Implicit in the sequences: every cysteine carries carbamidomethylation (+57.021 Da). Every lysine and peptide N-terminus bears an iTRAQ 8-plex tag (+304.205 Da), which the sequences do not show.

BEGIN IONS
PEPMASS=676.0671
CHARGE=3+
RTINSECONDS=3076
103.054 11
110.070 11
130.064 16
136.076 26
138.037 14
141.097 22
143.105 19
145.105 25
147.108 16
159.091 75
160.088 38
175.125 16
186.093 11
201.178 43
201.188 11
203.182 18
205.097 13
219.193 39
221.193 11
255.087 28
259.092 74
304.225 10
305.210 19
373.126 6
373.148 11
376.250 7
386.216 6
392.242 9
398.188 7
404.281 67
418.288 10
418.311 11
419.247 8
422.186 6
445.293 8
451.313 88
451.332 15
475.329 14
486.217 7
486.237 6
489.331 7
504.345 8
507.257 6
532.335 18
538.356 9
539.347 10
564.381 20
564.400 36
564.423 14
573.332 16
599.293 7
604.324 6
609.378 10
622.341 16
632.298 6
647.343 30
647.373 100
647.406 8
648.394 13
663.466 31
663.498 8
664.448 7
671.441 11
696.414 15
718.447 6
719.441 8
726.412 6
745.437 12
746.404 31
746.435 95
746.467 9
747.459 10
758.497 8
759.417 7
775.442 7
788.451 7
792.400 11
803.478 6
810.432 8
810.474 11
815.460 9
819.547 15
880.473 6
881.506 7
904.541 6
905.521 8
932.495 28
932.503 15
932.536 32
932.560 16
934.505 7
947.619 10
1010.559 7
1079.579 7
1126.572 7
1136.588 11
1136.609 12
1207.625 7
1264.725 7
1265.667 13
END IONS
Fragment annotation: 159.091 Imm-W; 305.210 intact tag; 404.281 b(1); 451.313 y(1); 504.345 a(3); 532.335 b(3); 564.400 y(2); 647.373 b(4); 663.466 y(3); 746.435 b(5); 819.547 y(5); 932.503 b(6); 947.619 y(7); 1079.579 b(7); 1136.609 b(8); 1207.625 b(9)
Sequence: VAGDVWFGAGVVLK
Match probability: 99%
Modified residues: only the fixed ones
Molecular formula: C82[13C]14H152N22[15N]2O23
Calculated monoisotopic mass: 2025.1873 Da
Backbone bonds with an ion: 11 of 13
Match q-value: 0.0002
Protein's organism: Arachis hypogaea
Observed mass: 2025.179 Da
Residues whose order the peaks leave open: A2-G3, G10-V11

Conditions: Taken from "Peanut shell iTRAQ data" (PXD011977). The sample was taken from Arachis hypogaea. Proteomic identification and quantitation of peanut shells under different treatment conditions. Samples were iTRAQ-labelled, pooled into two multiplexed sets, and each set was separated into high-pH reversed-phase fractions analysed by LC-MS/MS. Experimental condition: run type: fraction series; material: shell; extract: high-pH reversed-phase peptide fraction; itraq channels: mixed treatment conditions. Proteolysis was carried out with trypsin. Recorded on TripleTOF 5600.